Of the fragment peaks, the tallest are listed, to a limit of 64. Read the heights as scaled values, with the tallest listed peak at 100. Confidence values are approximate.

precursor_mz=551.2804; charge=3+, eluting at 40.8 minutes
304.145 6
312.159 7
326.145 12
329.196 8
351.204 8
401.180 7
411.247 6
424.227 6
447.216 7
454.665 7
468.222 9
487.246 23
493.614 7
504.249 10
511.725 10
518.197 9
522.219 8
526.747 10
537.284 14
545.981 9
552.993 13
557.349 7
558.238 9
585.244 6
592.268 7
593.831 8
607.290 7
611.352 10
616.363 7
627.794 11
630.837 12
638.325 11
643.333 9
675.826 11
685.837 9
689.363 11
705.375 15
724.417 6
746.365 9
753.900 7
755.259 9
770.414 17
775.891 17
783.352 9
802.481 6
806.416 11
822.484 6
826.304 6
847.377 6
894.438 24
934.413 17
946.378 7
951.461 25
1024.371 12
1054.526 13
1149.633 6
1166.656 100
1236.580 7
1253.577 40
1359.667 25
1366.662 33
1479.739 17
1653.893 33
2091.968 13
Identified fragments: [(1253.577, "y(11)"), (1366.662, "y(12)"), (951.461, "y(8)"), (894.438, "y(7)"), (775.891, "y(14)^2"), (1479.739, "y(13)"), (934.413, "y(8)-17"), (537.284, "y(4)"), (526.747, "y(9)^2")]
Proposed peptide: TALINSTGEEVAM[+31.9898]RK
Chance of being right: 0.85
Modifications: dioxidation on M13; Calculated mass: 1650.8247 Da; Matched intensity: 24%; Bonds covered: 8 of 14; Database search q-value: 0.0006; Source protein: Prelamin-A/C (LMNA, P02545); Organism: Homo sapiens; Order taken from the database: N5-S6, E9-V11, A12-K15

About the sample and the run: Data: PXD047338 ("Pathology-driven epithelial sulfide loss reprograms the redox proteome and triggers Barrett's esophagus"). The biological source of the sample is Homo sapiens. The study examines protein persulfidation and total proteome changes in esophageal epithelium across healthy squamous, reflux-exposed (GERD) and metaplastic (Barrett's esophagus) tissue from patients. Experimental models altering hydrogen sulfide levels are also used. Recorded for this sample: material: esophageal biopsy. Digested with trypsin. Run on timsTOF Pro 2.